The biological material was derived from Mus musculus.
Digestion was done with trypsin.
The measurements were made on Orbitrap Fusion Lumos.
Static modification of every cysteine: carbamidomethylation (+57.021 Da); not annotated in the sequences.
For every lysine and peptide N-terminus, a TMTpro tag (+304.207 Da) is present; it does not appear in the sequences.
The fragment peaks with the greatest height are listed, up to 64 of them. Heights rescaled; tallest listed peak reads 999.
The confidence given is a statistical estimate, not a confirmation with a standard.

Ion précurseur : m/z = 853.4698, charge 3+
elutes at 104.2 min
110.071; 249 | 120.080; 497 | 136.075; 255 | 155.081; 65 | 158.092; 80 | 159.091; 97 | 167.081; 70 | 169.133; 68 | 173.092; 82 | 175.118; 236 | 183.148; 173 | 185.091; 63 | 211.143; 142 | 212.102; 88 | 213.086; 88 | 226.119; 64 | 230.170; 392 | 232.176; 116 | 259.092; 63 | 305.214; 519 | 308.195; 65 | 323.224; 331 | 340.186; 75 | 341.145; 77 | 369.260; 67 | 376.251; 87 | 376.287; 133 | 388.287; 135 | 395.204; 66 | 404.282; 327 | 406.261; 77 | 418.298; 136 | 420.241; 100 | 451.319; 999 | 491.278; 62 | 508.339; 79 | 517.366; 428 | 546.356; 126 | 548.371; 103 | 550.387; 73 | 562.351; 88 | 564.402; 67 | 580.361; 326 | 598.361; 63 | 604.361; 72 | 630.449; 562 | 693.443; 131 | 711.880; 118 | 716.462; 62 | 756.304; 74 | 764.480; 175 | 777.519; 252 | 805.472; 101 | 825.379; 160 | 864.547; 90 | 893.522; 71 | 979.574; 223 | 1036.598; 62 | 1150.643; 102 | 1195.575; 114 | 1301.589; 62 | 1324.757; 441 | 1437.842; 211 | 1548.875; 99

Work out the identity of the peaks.
y1 +K 451.32 | y2 +E 580.36 | y3 +I 693.44 | y4 +A 764.48 | y5 +E 893.52 | b1 +V 404.28 | b2 +L 517.37 | b3 +L 630.45 | b4 +F 777.52 | b5 +S 864.55 | b6 +D 979.57 | b7 +G 1036.60 | b8 +N 1150.64 | y2-H2O 562.35 | a1 376.29 | int. AT-H2O 155.08 | int. AT 173.09 | F immonium 120.08 | cleaved tag 305.21

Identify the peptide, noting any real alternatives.
VLLFSDGNSQGATAEAIEK [almost certain, 99%]

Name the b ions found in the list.
b1, b2, b3, b4, b5, b6, b7 and b8.